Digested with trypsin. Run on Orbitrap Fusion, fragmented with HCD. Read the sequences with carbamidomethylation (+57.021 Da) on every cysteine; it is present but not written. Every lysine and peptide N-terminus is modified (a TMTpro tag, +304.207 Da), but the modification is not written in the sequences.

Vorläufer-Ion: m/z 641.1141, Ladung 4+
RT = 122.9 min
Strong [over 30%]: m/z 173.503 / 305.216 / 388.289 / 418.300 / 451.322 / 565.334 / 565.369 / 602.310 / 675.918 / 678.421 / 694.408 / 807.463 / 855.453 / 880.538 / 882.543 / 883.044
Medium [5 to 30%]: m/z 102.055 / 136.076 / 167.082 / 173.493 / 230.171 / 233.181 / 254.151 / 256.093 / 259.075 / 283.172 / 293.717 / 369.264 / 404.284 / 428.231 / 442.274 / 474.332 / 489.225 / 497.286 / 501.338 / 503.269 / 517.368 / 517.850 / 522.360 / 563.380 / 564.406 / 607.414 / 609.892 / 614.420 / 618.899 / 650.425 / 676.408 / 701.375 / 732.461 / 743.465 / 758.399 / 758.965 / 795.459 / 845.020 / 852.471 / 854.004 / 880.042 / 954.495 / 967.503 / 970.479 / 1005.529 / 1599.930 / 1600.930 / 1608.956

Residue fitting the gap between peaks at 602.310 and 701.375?
It works out to 99.065, which fits valine (V) (residue mass 99.068).

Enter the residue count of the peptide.
It has 18 residues.

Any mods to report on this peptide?
No, none to report.

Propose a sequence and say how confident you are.
KPISTTNLQDPGVLGCPR (confident, 99%)

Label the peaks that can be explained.
254.151 (internal PGV), 305.216 (intact tag), 369.264 (b1²⁺), 428.231 (y8²⁺), 474.332 (b3²⁺), 489.225 (y4), 517.850 (b4²⁺), 602.310 (y5), 609.892 (b6-H2O²⁺), 618.899 (b6²⁺), 675.918 (b7²⁺), 701.375 (y6), 732.461 (b8²⁺), 758.399 (y7), 854.004 (b10²⁺), 855.453 (y8), 970.479 (y9)
Another precursor seems to contribute: LM(ox)IEM(ox)DGTENK, 3+, precursor 641.00. Ions: 451.322 (y1), 565.334 (b2), 565.369 (y2), 678.421 (b3), 694.408 (y3), 795.459 (y4), 807.463 (b4), 954.495 (b5), 967.503 (y6)